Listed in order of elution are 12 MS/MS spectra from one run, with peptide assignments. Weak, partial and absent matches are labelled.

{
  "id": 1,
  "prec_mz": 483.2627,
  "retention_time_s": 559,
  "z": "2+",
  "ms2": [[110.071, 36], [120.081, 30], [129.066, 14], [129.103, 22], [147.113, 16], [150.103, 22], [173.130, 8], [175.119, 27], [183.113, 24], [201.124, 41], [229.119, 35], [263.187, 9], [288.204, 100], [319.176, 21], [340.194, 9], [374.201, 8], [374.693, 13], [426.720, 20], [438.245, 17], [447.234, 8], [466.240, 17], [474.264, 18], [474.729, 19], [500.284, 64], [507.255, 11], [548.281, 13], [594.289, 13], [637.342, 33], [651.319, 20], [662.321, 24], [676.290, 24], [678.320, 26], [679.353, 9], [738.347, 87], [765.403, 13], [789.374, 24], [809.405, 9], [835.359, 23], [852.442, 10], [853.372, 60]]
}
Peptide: LSQHPDIR 0.99
Labelled peaks: 110.07: immonium H, 173.13: a2, 175.12: y1, 183.11: b2-H2O, 201.12: b2, 288.20: y2, 319.18: y5^2+, 374.20: y6-H2O^2+, 374.69: y6-NH3^2+, 426.72: y7^2+, 438.25: a4, 466.24: b4, 500.28: y4, 637.34: y5, 678.32: b6, 765.40: y6, 852.44: y7
Probable co-eluting peptide: LDSGSASMAK/2 at m/z 483.73, with 147.11: y1, 229.12: b2, 594.29: y6, 651.32: y7, 738.35: y8, 853.37: y9

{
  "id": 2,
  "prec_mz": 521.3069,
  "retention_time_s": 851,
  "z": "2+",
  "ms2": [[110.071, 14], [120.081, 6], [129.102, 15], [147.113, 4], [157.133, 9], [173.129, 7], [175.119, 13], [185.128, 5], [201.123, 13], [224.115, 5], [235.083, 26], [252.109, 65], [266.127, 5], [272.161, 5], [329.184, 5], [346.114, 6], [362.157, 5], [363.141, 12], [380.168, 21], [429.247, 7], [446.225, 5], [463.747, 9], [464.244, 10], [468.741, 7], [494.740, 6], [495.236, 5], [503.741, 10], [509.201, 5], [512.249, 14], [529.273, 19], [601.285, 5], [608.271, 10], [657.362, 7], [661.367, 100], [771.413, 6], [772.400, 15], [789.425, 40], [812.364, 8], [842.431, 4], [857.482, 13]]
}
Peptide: ALSLKPQER 0.85
Labelled peaks: 157.13: a2, 175.12: y1, 185.13: b2, 272.16: b3, 329.18: y5^2+, 429.25: y7^2+, 512.25: y4-NH3, 529.27: y4, 657.36: y5, 857.48: y7

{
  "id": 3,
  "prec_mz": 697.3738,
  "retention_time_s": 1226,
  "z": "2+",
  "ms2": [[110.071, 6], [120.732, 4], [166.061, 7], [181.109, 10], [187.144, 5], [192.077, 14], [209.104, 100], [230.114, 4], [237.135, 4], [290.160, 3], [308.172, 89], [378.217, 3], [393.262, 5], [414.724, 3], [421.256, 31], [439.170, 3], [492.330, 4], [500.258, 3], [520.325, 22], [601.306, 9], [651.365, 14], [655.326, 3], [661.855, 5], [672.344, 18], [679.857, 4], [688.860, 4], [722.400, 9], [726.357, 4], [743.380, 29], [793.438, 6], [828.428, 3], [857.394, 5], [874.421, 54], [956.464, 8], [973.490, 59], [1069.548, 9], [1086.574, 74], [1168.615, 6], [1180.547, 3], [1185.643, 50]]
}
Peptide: unidentified

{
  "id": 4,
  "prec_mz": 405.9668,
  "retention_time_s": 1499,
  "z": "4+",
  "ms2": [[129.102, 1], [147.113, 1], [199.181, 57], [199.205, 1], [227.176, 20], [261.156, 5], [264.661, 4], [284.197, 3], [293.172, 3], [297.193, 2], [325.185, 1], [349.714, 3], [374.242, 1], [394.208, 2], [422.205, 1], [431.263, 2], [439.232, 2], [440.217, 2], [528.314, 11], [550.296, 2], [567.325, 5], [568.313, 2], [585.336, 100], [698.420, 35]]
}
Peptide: unidentified
Part of the spectrum fits: ILGPGLNK/2 at m/z 406.26, with 147.11: y1, 227.18: b2, 261.16: y2, 284.20: b3, 374.24: y3, 431.26: y4, 528.31: y5, 585.34: y6, 698.42: y7

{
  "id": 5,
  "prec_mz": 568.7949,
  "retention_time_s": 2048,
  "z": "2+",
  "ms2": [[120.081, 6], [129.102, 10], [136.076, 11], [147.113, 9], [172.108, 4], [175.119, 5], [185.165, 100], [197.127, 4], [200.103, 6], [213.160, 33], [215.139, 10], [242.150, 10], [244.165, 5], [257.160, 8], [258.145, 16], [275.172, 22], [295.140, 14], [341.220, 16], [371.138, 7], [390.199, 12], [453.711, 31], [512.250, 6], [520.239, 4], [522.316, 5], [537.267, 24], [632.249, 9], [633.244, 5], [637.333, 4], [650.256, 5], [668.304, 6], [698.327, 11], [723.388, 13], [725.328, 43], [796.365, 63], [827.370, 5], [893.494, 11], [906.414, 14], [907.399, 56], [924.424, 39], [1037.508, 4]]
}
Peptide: VIQAGMFDQK 0.99
Labelled peaks: 120.08: immonium F, 129.10: y1-H2O, 147.11: y1, 172.11: int(QA-CO), 185.17: a2, 200.10: int(QA), 213.16: b2, 242.15: int(IQ), 257.16: y2-H2O, 258.15: y2-NH3, 275.17: y2, 341.22: b3, 390.20: y3, 453.71: y8-H2O^2+, 520.24: y4-NH3, 537.27: y4, 668.30: y5, 725.33: y6, 796.37: y7, 906.41: y8-H2O, 907.40: y8-NH3, 924.42: y8, 1037.51: y9

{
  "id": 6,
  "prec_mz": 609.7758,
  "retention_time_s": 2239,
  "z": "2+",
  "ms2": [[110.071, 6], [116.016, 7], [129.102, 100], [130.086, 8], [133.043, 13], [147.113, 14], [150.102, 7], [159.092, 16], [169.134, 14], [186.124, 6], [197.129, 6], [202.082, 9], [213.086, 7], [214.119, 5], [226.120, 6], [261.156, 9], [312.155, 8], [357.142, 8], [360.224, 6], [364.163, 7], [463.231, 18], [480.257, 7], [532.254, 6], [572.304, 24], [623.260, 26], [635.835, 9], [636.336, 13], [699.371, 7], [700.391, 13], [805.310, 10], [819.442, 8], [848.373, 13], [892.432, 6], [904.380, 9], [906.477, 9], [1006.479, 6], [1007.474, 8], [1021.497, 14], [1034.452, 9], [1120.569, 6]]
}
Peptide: SNIVYC(cam)C(cam)FR 0.90
Labelled peaks: 133.04: immonium C(cam), 202.08: b2, 805.31: y5, 904.38: y6

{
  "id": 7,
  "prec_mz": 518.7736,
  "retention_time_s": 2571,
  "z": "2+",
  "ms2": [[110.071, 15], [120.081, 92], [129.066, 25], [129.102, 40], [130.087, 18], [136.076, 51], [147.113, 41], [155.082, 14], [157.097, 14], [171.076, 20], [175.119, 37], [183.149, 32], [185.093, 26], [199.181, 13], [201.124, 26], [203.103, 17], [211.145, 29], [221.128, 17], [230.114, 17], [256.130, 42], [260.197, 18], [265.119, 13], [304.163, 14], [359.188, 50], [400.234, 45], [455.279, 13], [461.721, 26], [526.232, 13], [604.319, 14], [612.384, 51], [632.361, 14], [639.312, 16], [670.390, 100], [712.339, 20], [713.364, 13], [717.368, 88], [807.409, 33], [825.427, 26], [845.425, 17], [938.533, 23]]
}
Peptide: no confident match

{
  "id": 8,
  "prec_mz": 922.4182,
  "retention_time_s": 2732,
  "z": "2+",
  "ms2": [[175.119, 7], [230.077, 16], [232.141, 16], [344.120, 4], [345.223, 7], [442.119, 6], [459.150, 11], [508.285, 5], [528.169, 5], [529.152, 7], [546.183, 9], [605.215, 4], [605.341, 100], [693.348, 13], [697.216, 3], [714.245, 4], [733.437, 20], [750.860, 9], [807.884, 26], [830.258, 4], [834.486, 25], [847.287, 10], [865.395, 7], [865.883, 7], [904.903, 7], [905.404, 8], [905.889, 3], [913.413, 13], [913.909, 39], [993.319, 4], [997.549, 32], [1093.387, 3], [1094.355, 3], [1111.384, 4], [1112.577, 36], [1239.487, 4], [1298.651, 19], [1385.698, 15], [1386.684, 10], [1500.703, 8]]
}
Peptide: NDNDSWDYTKPYLGR 0.99
Labelled peaks: 175.12: y1, 230.08: b2, 232.14: y2, 344.12: b3, 345.22: y3, 442.12: b4-NH3, 459.15: b4, 508.29: y4, 528.17: b5-H2O, 529.15: b5-NH3, 546.18: b5, 605.34: y5, 693.35: y11^2+, 714.25: b6-H2O, 733.44: y6, 750.86: y12^2+, 807.88: y13^2+, 830.26: b7-NH3, 834.49: y7, 847.29: b7, 865.40: y14^2+, 913.41: precursor-H2O^2+, 913.91: precursor-NH3^2+, 993.32: b8-NH3, 997.55: y8, 1093.39: b9-H2O, 1111.38: b9, 1112.58: y9, 1239.49: b10, 1298.65: y10, 1385.70: y11, 1500.70: y12

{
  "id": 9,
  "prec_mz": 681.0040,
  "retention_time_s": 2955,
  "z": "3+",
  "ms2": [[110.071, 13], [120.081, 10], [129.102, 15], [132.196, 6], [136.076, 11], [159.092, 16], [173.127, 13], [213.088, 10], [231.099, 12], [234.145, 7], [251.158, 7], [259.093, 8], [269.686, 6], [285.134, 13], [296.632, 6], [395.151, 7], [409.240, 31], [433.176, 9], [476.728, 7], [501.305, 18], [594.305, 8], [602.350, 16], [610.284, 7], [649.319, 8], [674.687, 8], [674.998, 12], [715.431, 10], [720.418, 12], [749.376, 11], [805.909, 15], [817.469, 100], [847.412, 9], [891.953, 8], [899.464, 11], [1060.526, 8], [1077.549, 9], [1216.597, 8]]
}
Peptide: EEATLGSHGEEWLTPAVSK 0.90
Labelled peaks: 110.07: immonium H, 129.10: y1-H2O, 159.09: immonium W, 231.10: a2, 234.15: y2, 251.16: y5^2+, 259.09: b2, 501.31: y5, 602.35: y6, 675.00: precursor-H2O^3+, 715.43: y7, 749.38: y14^2+, 805.91: y15^2+, 891.95: y17^2+, 1216.60: y11

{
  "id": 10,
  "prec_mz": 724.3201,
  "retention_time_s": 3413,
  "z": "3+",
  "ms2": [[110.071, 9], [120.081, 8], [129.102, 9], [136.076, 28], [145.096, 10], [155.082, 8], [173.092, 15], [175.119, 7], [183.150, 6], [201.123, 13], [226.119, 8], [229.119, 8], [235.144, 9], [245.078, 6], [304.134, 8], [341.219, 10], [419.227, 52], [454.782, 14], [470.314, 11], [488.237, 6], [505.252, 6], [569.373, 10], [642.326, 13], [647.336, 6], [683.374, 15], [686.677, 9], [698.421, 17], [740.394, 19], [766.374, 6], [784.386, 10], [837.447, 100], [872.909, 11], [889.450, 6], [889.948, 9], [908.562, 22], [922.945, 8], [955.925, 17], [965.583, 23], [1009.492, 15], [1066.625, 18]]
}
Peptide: TAMFC(cam)FDEGSSTPGPTSGPPK 0.90
Labelled peaks: 120.08: immonium F, 129.10: y1-H2O, 145.10: a2, 155.08: b2-H2O, 173.09: b2, 245.08: int(DE), 304.13: b3, 341.22: y3, 419.23: y9^2+, 683.37: y7, 740.39: y8, 837.45: y9

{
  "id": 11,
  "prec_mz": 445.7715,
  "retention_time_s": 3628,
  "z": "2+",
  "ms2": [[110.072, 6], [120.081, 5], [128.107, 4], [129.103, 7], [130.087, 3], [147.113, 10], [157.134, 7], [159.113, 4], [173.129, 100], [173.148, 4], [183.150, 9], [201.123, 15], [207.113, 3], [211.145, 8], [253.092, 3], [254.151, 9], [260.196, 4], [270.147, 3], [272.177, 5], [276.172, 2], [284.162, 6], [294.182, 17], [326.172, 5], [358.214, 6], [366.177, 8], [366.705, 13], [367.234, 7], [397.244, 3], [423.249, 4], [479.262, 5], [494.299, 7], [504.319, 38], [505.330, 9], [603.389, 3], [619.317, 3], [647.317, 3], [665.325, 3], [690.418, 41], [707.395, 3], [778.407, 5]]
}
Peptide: none found

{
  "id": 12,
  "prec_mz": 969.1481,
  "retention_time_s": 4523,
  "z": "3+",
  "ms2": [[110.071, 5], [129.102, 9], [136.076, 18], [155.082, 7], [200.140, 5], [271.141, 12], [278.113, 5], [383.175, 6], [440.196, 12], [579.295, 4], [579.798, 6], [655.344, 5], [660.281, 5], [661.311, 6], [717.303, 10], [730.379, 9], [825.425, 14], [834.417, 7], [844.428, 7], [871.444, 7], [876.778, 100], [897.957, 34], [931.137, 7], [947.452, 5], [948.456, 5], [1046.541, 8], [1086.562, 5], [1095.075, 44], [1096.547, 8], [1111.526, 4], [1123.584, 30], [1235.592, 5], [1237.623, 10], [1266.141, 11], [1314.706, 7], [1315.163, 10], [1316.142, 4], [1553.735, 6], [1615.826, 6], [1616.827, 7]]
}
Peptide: GGYPGPMGPPSIPPSFRPEDELEHLTK 0.90
Labelled peaks: 110.07: immonium H, 129.10: y1-H2O, 136.08: immonium Y, 278.11: b3, 383.18: int(PGPM), 440.20: int(PGPMG), 660.28: b7, 717.30: b8, 876.78: y24^3+, 897.96: y15^2+, 931.14: y25^3+, 1046.54: y18^2+, 1086.56: y19-NH3^2+, 1095.08: y19^2+, 1111.53: b12, 1123.58: y20^2+, 1237.62: y22^2+, 1266.14: y23^2+

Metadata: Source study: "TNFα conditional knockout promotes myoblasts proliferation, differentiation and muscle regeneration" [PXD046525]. Organism of origin: Mus musculus. The peptides result from digestion with trypsin. Instrument: Orbitrap Exploris 480, HCD.